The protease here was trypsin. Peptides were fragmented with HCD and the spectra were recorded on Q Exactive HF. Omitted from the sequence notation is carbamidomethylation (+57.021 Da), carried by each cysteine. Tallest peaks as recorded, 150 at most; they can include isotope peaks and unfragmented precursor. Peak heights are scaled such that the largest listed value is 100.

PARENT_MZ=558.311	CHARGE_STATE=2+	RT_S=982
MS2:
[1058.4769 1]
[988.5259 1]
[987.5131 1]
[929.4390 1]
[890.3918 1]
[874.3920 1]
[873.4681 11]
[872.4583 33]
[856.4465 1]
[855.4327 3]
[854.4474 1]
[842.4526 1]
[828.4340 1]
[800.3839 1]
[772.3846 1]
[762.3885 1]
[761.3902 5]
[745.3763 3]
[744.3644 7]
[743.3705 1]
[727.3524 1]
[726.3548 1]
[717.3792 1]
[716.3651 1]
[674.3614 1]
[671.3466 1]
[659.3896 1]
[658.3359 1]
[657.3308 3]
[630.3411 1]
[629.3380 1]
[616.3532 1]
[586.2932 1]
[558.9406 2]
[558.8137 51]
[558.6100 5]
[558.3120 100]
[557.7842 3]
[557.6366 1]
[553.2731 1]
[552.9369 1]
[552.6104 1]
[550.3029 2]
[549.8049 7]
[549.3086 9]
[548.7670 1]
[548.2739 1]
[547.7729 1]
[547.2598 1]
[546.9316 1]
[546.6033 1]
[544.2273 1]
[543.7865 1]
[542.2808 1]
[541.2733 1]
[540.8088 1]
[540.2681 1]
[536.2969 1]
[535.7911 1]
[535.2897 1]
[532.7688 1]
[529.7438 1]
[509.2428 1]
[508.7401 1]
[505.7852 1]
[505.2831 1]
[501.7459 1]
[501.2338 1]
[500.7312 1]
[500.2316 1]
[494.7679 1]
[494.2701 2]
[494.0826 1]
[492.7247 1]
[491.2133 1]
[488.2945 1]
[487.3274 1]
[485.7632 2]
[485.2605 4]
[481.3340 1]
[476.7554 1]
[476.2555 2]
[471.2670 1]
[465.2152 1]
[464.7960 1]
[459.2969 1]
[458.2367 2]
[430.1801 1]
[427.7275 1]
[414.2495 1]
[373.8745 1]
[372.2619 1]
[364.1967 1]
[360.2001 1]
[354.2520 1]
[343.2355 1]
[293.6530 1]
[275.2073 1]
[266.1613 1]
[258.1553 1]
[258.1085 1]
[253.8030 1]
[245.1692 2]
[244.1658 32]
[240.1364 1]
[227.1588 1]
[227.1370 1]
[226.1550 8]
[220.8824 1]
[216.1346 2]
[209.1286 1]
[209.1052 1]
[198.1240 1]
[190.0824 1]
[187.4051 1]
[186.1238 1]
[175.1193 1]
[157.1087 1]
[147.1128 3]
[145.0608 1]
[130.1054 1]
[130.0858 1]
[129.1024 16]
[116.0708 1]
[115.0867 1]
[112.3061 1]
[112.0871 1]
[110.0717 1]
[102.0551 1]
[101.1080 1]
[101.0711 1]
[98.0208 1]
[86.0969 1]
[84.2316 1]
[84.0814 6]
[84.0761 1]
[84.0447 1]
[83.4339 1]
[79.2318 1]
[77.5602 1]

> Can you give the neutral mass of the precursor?
Taking the proton mass 1.00728 off the m/z and then multiplying by 2 gives 1114.607 Da.

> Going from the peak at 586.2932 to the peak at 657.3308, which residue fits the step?
The two peaks differ by 71.0376; this matches alanine (A), residue mass 71.0371.

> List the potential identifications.
RTAEQASKPK
ID confidence: 0.99

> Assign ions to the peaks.
84.0447 -> immonium E-18, 84.0814 -> immonium K-17, 101.0711 -> immonium Q, 101.1080 -> immonium K, 102.0551 -> immonium E, 112.0871 -> immonium R-17, 129.1024 -> y1-18, 130.0858 -> y1-17, 130.1054 -> y1-18 isotope, 147.1128 -> y1, 198.1240 -> internal SK-18, 216.1346 -> internal SK, 226.1550 -> y2-18, 227.1370 -> y2-17, 227.1588 -> y2-18 isotope, 244.1658 -> y2, 245.1692 -> y2 isotope, 258.1085 -> internal EQ, 258.1553 -> b2, 293.6530 -> b5^2, 354.2520 -> y3-18, 372.2619 -> y3, 427.7275 -> b8-18^2, 458.2367 -> b4, 459.2969 -> y4, 476.2555 -> b9-18^2, 476.7554 -> b9-18^2 isotope, 485.2605 -> b9^2, 485.7632 -> b9^2 isotope, 549.3086 -> precursor-18^2, 549.8049 -> precursor-18^2 isotope, 550.3029 -> precursor-18^2 2nd isotope, 558.3120 -> precursor^2, 558.8137 -> precursor^2 isotope, 586.2932 -> b5, 629.3380 -> a6, 630.3411 -> a6 isotope, 657.3308 -> b6, 658.3359 -> b6 isotope, 716.3651 -> a7, 726.3548 -> b7-18, 744.3644 -> b7, 854.4474 -> b8-18, 855.4327 -> b8-17, 872.4583 -> b8, 873.4681 -> b8 isotope